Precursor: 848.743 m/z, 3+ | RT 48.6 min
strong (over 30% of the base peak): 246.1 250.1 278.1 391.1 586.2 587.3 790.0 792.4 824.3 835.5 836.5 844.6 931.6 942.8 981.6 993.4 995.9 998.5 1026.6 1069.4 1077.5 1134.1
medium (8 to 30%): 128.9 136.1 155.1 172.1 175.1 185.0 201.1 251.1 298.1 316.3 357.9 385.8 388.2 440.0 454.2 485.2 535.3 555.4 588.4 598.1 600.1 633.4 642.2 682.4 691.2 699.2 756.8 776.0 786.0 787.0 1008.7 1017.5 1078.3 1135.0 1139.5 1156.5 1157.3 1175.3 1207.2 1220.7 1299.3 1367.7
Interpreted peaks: 388.2 y3+ +LKK, 600.1 y5+ +PD, 1069.4 y9+, 535.3 y9++, 1156.5 y10+ +S, 699.2 y12++ +KL, 756.8 y13++ +D, 931.6 y16++ +DAY, 995.9 y17++ +E, 1077.5 y18++ +Y, 1134.1 y19++ +I, 278.1 b2+ +NY, 391.1 b3+ +I, 485.2 y4-H2O+, 1139.5 y10-NH3+, 250.1 a2+, 136.1 immonium Y
Plausible peptides:
1. NYIYEDAYDKLSPENEPDLKK (confidence 0.99)
Calculated monoisotopic mass: 2543.2068 Da | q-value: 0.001 | Protein match: Ubiquitin-protein ligase E3C (UBE3C, Q15386) | Location: 730-750 | Order not fixed by the main ion series: N1-Y2, D6-Y8, K10-L11, P13-E16, P17-D18, L19-K21

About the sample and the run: Sample origin: Homo sapiens. Experimental condition: strain: MDA-MB-231; material: cell lysate; treatment: plated on fibrillar type I collagen; time: 90 min on collagen; extract: anti-GFP immunoprecipitation (GFP-Trap), on-bead digest. Protease for the digest: trypsin. Which instrument and fragmentation? Orbitrap Fusion and HCD. Expect fragment mass errors of up to 0.5 m/z.